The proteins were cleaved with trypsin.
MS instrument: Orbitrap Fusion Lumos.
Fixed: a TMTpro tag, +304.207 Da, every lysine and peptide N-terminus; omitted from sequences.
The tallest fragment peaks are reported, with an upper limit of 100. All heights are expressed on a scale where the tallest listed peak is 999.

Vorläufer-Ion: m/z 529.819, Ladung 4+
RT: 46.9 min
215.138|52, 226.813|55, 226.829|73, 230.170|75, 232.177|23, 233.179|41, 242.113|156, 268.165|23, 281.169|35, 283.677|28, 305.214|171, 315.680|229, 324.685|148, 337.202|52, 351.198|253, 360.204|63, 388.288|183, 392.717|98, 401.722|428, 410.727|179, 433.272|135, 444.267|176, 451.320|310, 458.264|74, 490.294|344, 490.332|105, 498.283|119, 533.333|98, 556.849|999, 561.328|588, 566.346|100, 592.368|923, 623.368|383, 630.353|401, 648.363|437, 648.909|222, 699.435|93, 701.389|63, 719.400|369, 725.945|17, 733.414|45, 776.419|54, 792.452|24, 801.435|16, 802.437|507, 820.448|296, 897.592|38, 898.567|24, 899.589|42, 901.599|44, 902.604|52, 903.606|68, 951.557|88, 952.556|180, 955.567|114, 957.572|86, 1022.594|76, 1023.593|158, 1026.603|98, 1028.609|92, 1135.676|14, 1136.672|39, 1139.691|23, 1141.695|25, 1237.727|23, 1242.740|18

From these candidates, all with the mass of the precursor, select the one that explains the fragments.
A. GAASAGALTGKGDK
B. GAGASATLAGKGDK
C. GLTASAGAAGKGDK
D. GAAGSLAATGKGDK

B

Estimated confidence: near certain
Annotated peaks: 215.138 (TL internal) | 283.677 (y2²⁺) | 305.214 (tag ion) | 433.272 (b2) | 451.320 (y1) | 490.294 (b3) | 490.332 (GK internal) | 533.333 (a4) | 556.849 (y5²⁺) | 561.328 (b4) | 566.346 (y2) | 592.368 (y6²⁺) | 623.368 (y3) | 630.353 (b5-H2O) | 648.363 (b5) | 648.909 (y7²⁺) | 699.435 (y8²⁺) | 701.389 (b6-H2O) | 719.400 (b6) | 725.945 (y9-H2O²⁺) | 792.452 (a7) | 802.437 (b7-H2O) | 820.448 (b7)